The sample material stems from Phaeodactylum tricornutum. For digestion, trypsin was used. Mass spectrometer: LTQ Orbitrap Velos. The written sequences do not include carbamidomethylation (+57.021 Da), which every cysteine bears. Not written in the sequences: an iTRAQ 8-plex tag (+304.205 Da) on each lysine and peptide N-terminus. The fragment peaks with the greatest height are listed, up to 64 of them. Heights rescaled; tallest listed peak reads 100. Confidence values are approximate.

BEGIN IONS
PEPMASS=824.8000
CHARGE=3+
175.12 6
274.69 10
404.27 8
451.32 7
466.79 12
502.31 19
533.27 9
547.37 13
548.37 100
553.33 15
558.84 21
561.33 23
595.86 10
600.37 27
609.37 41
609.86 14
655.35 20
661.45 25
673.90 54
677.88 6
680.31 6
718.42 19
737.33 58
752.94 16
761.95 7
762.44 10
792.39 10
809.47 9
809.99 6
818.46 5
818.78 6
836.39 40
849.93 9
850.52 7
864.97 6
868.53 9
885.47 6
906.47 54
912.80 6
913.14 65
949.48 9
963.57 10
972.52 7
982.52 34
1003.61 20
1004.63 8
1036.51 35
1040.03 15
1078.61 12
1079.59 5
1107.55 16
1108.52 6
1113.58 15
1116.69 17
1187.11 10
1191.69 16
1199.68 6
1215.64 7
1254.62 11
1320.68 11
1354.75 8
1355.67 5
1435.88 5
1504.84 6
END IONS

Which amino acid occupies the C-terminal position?
Lysine (K)

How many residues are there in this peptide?
16 residues long.

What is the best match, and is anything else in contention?
TFPSLLN[Deamidated]LYDDNLLPK (confidence 99%)

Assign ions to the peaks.
y2 at 548.37 | y3 at 661.45 | y6 at 1003.61 | y6++ at 502.31 | b8 at 1191.69 | b2 at 553.33 | b7 at 1078.61 | b6 at 963.57 | y2++ at 274.69 | b9 at 1354.75 | y1 at 451.32

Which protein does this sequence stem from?
glucose-6-phosphate dehydrogenase (NADP(+)) (PTTT1_LOCUS6540, A0A8J9SF51), residues 51 to 66.

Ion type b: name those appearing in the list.
b2, b6, b7, b8 and b9.